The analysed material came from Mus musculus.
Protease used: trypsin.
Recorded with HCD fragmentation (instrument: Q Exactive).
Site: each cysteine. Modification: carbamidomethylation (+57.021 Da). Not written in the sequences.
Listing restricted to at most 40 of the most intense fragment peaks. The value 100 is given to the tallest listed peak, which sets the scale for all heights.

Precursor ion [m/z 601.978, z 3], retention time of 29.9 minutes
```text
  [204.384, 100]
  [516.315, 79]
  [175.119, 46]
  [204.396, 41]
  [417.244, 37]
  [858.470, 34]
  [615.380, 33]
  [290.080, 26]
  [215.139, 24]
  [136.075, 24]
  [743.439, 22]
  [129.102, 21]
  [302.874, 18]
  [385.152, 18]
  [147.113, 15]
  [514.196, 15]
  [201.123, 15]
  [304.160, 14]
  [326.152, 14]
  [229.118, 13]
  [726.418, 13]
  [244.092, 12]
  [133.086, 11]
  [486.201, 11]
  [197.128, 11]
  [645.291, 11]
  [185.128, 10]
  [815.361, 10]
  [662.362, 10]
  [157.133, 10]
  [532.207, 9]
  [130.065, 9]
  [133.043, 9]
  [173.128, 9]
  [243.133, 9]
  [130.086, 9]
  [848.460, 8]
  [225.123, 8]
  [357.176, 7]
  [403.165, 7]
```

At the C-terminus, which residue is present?
R, that is, arginine.

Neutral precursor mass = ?
Computed: 1802.912 Da. Method: (m/z − 1.00728) × 3.

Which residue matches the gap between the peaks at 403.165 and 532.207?
Subtraction gives 129.042, which matches the residue mass of glutamate (E) (129.043).

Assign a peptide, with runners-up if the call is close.
EICELTSIDQVVLER (high)

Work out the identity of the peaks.
y1 at 175.119, y2 at 304.160, y3 at 417.244, y4 at 516.315, y5 at 615.380, y6 at 743.439, y7 at 858.470, b2 at 243.133, b3 at 403.165, b4 at 532.207, b5 at 645.291, y6-NH3 at 726.418, b2-H2O at 225.123, b3-H2O at 385.152, b4-H2O at 514.196, b7-H2O at 815.361, a2 at 215.139, internal-SI-CO at 173.128, internal-SI at 201.123, internal-ID at 229.118, internal-DQ at 244.092, internal-CE at 290.080, internal-IDQ at 357.176, immonium C(cam) at 133.043

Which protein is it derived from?
Unconventional myosin-Ib (Myo1b, P46735), residues 308 to 322.

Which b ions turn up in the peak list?
b2, b3, b4 and b5.

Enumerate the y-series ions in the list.
y1, y2, y3, y4, y5, y6 and y7.

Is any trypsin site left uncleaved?
No missed cleavages.